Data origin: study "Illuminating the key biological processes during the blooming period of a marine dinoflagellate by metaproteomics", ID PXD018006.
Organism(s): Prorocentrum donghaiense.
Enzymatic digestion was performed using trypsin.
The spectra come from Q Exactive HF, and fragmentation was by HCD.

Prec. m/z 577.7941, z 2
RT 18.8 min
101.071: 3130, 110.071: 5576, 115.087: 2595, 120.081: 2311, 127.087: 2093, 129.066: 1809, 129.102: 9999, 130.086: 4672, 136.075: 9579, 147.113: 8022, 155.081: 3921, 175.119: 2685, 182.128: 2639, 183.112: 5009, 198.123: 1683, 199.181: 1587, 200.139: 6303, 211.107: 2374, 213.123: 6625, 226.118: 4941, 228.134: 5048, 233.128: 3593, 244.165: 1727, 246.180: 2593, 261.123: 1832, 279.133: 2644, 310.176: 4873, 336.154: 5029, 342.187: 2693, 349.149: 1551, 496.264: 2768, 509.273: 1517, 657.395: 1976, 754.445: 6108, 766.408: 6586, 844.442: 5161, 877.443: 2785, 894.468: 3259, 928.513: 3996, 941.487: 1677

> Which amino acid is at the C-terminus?
Lysine, i.e. K.

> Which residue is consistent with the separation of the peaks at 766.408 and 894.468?
Here the gap is 128.060, a match for glutamine (Q) with its residue mass of 128.059.

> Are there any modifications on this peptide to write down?
No.

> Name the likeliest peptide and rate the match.
- YPQGYQATVK	confident

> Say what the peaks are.
imm. Q = 101.071, y1-18 = 129.102, y1-17 = 130.086, imm. Y = 136.075, y1 = 147.113, a2 = 233.128, y2 = 246.180, b2 = 261.123, internal QGY = 349.149, y9^2 = 496.264, y7 = 766.408, y8-17 = 877.443, y8 = 894.468

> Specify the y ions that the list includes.
y1, y2, y7, y8 and y9.

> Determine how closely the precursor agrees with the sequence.
Calculated m/z: 577.7957; error: -2.7 ppm.

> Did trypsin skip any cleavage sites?
No site was missed.

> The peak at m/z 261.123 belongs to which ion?
The signal at m/z 261.123 is annotated b2: the first 2 residues (YP), charge 1+.